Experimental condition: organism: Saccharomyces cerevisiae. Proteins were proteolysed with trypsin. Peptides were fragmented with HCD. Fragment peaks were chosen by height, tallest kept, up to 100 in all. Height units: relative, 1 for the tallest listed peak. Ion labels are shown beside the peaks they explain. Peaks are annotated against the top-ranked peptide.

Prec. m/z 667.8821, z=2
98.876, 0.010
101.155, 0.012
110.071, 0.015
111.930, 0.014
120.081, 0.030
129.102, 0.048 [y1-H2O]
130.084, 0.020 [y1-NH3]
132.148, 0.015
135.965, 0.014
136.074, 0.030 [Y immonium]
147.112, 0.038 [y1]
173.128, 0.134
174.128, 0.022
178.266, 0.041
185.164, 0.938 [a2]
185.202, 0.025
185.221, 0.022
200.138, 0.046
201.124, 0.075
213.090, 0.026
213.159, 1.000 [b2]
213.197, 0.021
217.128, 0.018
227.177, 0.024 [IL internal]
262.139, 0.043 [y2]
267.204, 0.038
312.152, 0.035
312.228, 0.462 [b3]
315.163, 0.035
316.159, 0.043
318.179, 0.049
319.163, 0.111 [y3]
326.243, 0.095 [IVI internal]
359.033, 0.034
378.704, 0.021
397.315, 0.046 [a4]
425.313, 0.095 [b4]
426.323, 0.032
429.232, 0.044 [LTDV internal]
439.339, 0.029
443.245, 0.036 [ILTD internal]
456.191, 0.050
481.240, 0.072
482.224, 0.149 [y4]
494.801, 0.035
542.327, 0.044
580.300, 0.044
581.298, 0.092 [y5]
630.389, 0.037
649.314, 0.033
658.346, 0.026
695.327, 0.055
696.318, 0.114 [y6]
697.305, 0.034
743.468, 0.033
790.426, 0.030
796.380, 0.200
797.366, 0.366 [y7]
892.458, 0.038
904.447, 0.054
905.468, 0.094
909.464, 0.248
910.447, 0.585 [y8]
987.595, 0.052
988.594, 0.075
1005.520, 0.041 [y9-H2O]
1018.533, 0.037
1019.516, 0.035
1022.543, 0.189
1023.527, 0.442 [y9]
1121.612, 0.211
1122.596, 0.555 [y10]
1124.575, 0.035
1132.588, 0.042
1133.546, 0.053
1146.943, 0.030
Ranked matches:
1. VIVILTDVYGN[Deamidated]K | 0.99
Calculated mass: 1333.7493 Da
Mass error: +0.2 ppm
Intensity explained: 66%
Bond coverage: 10 of 11
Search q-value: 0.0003
Order not shown by the fragments: V1-I2